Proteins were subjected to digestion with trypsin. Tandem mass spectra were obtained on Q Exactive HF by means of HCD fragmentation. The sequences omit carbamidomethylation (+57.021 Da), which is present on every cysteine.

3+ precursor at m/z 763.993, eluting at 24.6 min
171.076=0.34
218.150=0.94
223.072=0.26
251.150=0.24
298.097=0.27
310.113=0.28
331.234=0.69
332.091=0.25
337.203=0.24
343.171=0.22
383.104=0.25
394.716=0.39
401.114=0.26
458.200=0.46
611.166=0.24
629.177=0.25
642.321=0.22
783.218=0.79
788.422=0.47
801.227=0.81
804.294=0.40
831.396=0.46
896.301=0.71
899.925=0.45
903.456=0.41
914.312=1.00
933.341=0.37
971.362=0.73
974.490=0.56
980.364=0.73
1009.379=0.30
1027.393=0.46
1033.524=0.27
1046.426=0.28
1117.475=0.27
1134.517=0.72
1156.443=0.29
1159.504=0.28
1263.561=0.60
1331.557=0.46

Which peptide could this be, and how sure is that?
[+42.0106]-ECCHGDLLECADDRADLAK
Confidence: highly likely

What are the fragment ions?
914.312  b7
218.150  y2
801.227  b6
783.218  b6-H2O
971.362  b16-H2O^2+
980.364  b16^2+
1134.517  y10
896.301  b7-H2O
331.234  y3
1263.561  y11
974.490  y9
788.422  y7
831.396  y15^2+
1027.393  b8
458.200  internal ADDR
899.925  y16^2+
903.456  y8
394.716  y7^2+
1009.379  b8-H2O
1156.443  b9
310.113  internal HGD
298.097  internal CH
401.114  b6^2+
332.091  b2
629.177  b4
337.203  y6^2+
611.166  b4-H2O
343.171  internal DRA

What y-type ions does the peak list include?
y2, y3, y6, y7, y8, y9, y10, y11, y15 and y16.

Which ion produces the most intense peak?
m/z 914.312: b7, the first 7 residues (ECCHGDL), charge 1+.